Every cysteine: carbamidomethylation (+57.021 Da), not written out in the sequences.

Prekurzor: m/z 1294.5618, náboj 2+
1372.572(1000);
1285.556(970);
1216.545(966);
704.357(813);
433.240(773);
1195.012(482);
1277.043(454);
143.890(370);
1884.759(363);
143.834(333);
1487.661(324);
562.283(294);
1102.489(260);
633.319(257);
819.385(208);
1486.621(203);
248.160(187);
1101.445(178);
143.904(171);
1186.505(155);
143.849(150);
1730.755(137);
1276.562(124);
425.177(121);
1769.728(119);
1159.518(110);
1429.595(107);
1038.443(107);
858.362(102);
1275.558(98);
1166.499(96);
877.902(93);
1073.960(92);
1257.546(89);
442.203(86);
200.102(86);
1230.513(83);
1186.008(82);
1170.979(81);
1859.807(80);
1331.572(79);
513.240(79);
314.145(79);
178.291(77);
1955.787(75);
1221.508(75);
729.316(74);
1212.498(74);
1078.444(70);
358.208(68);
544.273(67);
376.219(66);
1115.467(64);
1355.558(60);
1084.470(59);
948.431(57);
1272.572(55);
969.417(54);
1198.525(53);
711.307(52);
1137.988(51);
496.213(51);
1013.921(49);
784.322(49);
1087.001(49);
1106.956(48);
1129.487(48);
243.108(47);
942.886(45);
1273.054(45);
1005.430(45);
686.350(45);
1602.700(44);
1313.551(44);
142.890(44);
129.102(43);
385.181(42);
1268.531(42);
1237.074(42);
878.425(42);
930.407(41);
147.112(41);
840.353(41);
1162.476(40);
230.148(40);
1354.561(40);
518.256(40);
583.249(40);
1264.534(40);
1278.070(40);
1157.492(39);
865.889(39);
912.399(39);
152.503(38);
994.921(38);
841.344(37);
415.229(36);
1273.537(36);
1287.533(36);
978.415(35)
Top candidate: AQGGQASEEGADRN(deam)GGPGEDAAEGQTK [near certain, 99%]
Calculated mass: 2587.1019 Da
Error: +2.8 ppm
Explained intensity: 79%
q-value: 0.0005
Protein match: Cell growth-regulating nucleolar protein (Lyar, Q08288)
Species: Mus musculus
Observed mass: 2587.109 Da
Assignments: 129.102 is y1-H2O, 147.112 is y1, 200.102 is b2, 230.148 is y2-H2O, 243.108 is int QGG, 248.160 is y2, 314.145 is b4, 358.208 is y3-H2O, 376.219 is y3, 415.229 is y4-H2O, 425.177 is b5-NH3, 433.240 is y4, 442.203 is b5, 496.213 is b6-NH3, 513.240 is b6, 544.273 is y5-H2O, 562.283 is y5, 583.249 is b7-NH3, 633.319 is y6, 686.350 is y7-H2O, 704.357 is y7, 711.307 is b8-H2O, 729.316 is b8, 819.385 is y8, 840.353 is b9-H2O, 858.362 is b9, 865.889 is y18²⁺, 930.407 is y19²⁺, 942.886 is b20²⁺, 948.431 is y9, 994.921 is y20²⁺, 1013.921 is b22²⁺, 1038.443 is y21²⁺, 1073.960 is y22²⁺, 1078.444 is b23²⁺, 1101.445 is b12, 1102.489 is y11, 1106.956 is b24²⁺, 1129.487 is y23-NH3²⁺, 1137.988 is y23²⁺, 1157.492 is y24-H2O²⁺, 1159.518 is y12, 1162.476 is b25-NH3²⁺, 1166.499 is y24²⁺, 1170.979 is b25²⁺, 1186.008 is y25-H2O²⁺, 1186.505 is y25-NH3²⁺, 1195.012 is y25²⁺, 1198.525 is y13-H2O, 1212.498 is b26-H2O²⁺, 1216.545 is y13, 1221.508 is b26²⁺, 1257.546 is b13, 1285.556 is p-H2O²⁺, 1313.551 is y14-H2O, 1331.572 is y14, 1354.561 is b14-H2O, 1355.558 is b14-NH3, 1372.572 is b14, 1429.595 is b15, 1486.621 is b16, 1487.661 is y15, 1602.700 is y16, 1730.755 is y18, 1769.728 is b19, 1859.807 is y19, 1884.759 is b20, 1955.787 is b21

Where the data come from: This sample is of Mus musculus origin. Sample conditions: material: chromatoid body from testis; genotype: Smg6 germ-cell conditional knockout (Ngn3-Cre); extract: DDX4 immunoprecipitation (chromatoid body isolation). Digestion was done with trypsin. Instrument = LTQ Orbitrap Elite; fragmentation = HCD.